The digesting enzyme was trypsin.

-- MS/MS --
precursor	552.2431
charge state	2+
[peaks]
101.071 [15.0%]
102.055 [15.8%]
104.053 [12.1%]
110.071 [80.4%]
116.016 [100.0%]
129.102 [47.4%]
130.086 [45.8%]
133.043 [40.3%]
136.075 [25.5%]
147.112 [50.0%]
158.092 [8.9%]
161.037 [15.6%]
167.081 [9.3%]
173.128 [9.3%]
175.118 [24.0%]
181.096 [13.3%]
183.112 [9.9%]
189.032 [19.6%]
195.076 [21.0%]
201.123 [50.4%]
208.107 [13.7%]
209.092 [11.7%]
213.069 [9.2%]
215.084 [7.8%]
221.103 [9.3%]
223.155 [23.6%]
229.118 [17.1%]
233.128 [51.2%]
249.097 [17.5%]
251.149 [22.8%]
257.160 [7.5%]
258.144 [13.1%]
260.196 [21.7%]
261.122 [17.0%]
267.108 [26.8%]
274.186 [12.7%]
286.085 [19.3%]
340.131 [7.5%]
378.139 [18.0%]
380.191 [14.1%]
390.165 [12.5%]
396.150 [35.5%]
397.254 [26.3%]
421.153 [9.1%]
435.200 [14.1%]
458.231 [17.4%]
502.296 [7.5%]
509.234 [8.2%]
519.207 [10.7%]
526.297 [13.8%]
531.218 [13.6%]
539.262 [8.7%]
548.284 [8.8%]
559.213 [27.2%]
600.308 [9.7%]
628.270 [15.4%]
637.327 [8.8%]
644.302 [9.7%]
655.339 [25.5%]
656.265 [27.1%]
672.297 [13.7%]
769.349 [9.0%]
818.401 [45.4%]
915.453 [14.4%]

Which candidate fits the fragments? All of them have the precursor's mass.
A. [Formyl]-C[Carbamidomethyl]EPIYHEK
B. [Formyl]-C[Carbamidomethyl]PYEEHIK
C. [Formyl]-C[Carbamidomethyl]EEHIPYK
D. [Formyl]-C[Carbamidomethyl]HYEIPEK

B, that is, [Formyl]-C[Carbamidomethyl]PYEEHIK.

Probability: 90%
Explained peaks: 102.055 imm E, 110.071 imm H, 129.102 y1-18, 130.086 y1-17, 133.043 imm C(cam), 136.075 imm Y, 147.112 y1, 161.037 a1, 189.032 b1, 260.196 y2, 286.085 b2, 378.139 internal EEH-18, 380.191 internal EHI, 390.165 internal PYE, 396.150 internal EEH, 397.254 y3, 421.153 a3, 458.231 y7^2, 509.234 internal EEHI, 519.207 internal PYEE, 526.297 y4, 559.213 internal YEEH, 637.327 y5-18, 655.339 y5, 656.265 internal PYEEH, 769.349 internal PYEEHI, 818.401 y6, 915.453 y7